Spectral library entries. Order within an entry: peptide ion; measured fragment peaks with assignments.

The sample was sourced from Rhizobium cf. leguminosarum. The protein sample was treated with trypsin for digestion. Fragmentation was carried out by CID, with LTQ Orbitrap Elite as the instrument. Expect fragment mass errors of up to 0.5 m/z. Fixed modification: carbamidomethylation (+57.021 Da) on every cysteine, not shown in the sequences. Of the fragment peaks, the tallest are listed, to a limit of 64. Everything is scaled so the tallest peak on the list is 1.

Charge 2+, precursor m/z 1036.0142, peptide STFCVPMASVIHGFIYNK
405.0; 0.03
424.1; 0.05 (y3)
468.1; 0.05 (a4)
486.0; 0.05
496.0; 0.03 (b4)
537.2; 0.04 (y4)
577.2; 0.05 (b5-H2O)
595.1; 0.03 (b5)
738.7; 0.08
739.2; 0.10 (y13(2+))
741.3; 0.09 (y6)
742.3; 0.03 (y6 M+1)
770.3; 0.04
788.3; 0.03 (y14(2+))
788.9; 0.05
792.3; 0.05
793.2; 0.10
794.4; 0.03
860.3; 0.08 (y7-H2O)
868.4; 0.06 (y15(2+))
868.7; 0.05
869.3; 0.05
878.4; 0.12 (y7)
879.3; 0.05 (y7 M+1)
921.7; 0.03
941.9; 0.07
942.4; 0.09 (y16(2+))
972.3; 0.04
973.4; 0.04 (y8-H2O)
977.6; 0.03
991.4; 0.11 (y8)
992.5; 0.06
1001.3; 0.03
1004.4; 0.07
1004.9; 0.04
1009.4; 0.03
1017.9; 0.05
1018.5; 0.06
1019.3; 0.04
1090.5; 0.06 (y9)
1175.7; 0.03
1177.6; 0.17 (y10)
1178.6; 0.05 (y10 M+1)
1201.5; 0.04
1248.6; 0.08 (y11)
1249.6; 0.04 (y11 M+1)
1279.4; 0.03
1330.6; 0.11 (b12)
1331.6; 0.08 (b12 M+1)
1379.7; 0.04 (y12)
1382.1; 0.11
1382.6; 0.06
1458.7; 0.04 (y13-H2O)
1459.6; 0.12 (y13-NH3)
1460.6; 0.05 (y13-NH3 M+1)
1476.7; 1.00 (y13)
1477.7; 0.77 (y13 M+1)
1478.6; 0.24
1489.6; 0.03
1534.7; 0.04 (b14)
1576.7; 0.06
1647.7; 0.08 (b15)
1648.7; 0.06 (b15 M+1)
1810.8; 0.04 (b16)
ID confidence: high

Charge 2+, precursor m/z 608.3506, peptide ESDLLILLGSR
262.0; 0.15 (y2)
301.0; 0.08 (y3-H2O)
319.0; 0.79 (y3)
320.0; 0.13
331.9; 0.06 (b3)
398.9; 0.08
417.1; 0.07 (a4)
427.0; 0.15 (b4-H2O)
427.9; 0.06
432.0; 0.67 (y4)
433.0; 0.10 (y4 M+1)
445.0; 0.09 (b4)
474.1; 0.08
493.6; 0.06
494.1; 0.06
495.0; 0.07
496.1; 0.07
512.2; 0.08
527.3; 0.05 (y5-H2O)
540.0; 0.45 (b5-H2O)
541.1; 0.13 (b5-H2O M+1)
545.2; 1.00 (y5)
546.2; 0.31 (y5 M+1)
558.1; 0.28 (b5)
559.2; 0.06 (b5 M+1)
562.0; 0.06
564.0; 0.06
582.1; 0.06
582.5; 0.05
587.2; 0.09
590.2; 0.21
590.8; 0.22
591.2; 0.21
592.0; 0.06
597.1; 0.06
599.2; 0.37 (precursor-H2O(2+))
599.7; 0.21
653.2; 0.45 (b6-H2O)
654.2; 0.15 (b6-H2O M+1)
658.3; 0.64 (y6)
659.3; 0.28 (y6 M+1)
671.2; 0.30 (b6)
672.2; 0.16 (b6 M+1)
707.1; 0.05
744.3; 0.06
766.4; 0.24 (b7-H2O)
767.2; 0.15 (b7-H2O M+1)
771.4; 0.31 (y7)
772.3; 0.18 (y7 M+1)
780.8; 0.09
781.2; 0.08
784.3; 0.23 (b7)
785.3; 0.14 (b7 M+1)
803.6; 0.06
838.3; 0.06
879.4; 0.21 (b8-H2O)
880.4; 0.18
897.4; 0.53 (b8)
898.4; 0.21 (b8 M+1)
899.4; 0.07
936.4; 0.06 (b9-H2O)
954.4; 0.15 (b9)
955.4; 0.08 (b9 M+1)
999.5; 0.08 (y9)
ID confidence: high

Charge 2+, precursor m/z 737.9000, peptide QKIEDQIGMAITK
239.8; 0.01
247.9; 0.02 (y2)
353.0; 0.02
361.1; 0.02
370.1; 0.02
432.1; 0.03 (y4)
432.9; 0.01
482.2; 0.02
499.2; 0.01
563.2; 0.02
588.1; 0.01
596.2; 0.06 (b5-H2O)
597.2; 0.10 (b5-NH3)
598.2; 0.02 (b5-NH3 M+1)
599.1; 0.01
600.2; 0.01
614.2; 0.06 (b5)
620.2; 0.09 (y6)
621.3; 0.03 (y6 M+1)
622.2; 0.01
623.2; 0.02
637.1; 0.02
656.2; 0.01
665.3; 0.01
673.2; 0.02
689.3; 0.01
699.1; 0.01
703.0; 0.01
705.4; 0.01
706.2; 0.01
708.0; 0.01
709.3; 0.01
711.3; 0.01
719.3; 0.02
719.8; 0.04
720.2; 0.07
720.8; 0.05
721.2; 0.03
721.8; 0.01
728.9; 0.55
729.3; 1.00 (precursor-H2O(2+))
786.3; 0.01
838.2; 0.03 (b7-NH3)
844.4; 0.03 (y8-NH3)
861.4; 0.18 (y8)
862.4; 0.07 (y8 M+1)
885.2; 0.01
964.5; 0.02
976.4; 0.05 (y9)
977.4; 0.04 (y9 M+1)
995.4; 0.01
1014.4; 0.01
1026.4; 0.02
1097.4; 0.01
1105.5; 0.08 (y10)
1106.5; 0.03 (y10 M+1)
1209.6; 0.01
1210.5; 0.04 (b11-NH3)
1211.6; 0.03 (b11-NH3 M+1)
1218.6; 0.05 (y11)
1219.5; 0.05 (y11 M+1)
1227.5; 0.01
1228.6; 0.01
1311.6; 0.02 (b12-NH3)
ID confidence: high